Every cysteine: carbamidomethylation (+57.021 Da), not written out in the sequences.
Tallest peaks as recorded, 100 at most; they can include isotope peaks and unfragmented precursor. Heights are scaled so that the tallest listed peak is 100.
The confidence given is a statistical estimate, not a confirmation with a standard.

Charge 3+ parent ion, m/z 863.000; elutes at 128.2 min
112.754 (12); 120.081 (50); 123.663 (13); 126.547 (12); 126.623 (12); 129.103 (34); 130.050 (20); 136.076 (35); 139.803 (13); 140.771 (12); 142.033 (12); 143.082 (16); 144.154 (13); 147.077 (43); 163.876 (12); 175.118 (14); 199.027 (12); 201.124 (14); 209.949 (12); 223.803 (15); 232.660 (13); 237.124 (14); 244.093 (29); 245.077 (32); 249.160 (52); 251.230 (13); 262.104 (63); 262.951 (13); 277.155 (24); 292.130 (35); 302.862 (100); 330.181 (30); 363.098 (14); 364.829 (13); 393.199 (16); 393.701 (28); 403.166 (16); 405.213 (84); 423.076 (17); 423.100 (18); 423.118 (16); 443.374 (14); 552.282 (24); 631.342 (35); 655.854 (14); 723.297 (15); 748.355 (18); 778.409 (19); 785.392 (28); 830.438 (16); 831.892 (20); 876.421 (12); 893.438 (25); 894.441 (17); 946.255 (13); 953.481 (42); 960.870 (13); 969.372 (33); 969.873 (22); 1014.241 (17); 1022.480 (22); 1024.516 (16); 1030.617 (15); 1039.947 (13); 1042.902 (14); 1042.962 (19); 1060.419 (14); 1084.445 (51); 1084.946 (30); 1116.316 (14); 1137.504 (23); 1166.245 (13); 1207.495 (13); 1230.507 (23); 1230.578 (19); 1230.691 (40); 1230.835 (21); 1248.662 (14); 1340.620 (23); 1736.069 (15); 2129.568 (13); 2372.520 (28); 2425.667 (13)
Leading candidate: IYQFPDCDS[Phospho]DEDEDFKLQDQ
Confidence in the match: 99%
Modifications: phosphorylation on S9; Bond coverage: 10 of 19; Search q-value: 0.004; Source protein: Septin-4 (SEPTIN4, O43236); Protein positions: 317-336; Precursor neutral mass: 2585.978 Da; Specificity: one end was not made by the enzyme; Residues whose order the peaks leave open: I1-Y2, P5-E11, K16-Q18
Peak assignments: 147.08 y(1) | 262.10 y(2) | 631.34 y(5) | 778.41 y(6) | 893.44 y(7) | 1022.48 y(8) | 1137.50 y(9) | 277.16 b(2) | 405.21 b(3) | 552.28 b(4) | 130.05 y(1)-NH3 | 244.09 y(2)-H2O | 245.08 y(2)-NH3 | 969.37 y(16)-H3PO4 2+ | 1042.90 y(17)-H3PO4 2+ | 249.16 a(2) | 120.08 imm F | 136.08 imm Y | 894.44 y(7) M+1 | 969.87 y(16)-H3PO4 2+ M+1

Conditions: The sample is from Homo sapiens. Recorded for this sample: material: brain tissue, entorhinal cortex; clinical group: Alzheimer's disease (Braak stage III-IV); extract: Fe(III)-IMAC phosphopeptide enrichment. Proteolytic enzyme: trypsin. The instrument in this experiment was Q Exactive HF; ions were fragmented by HCD.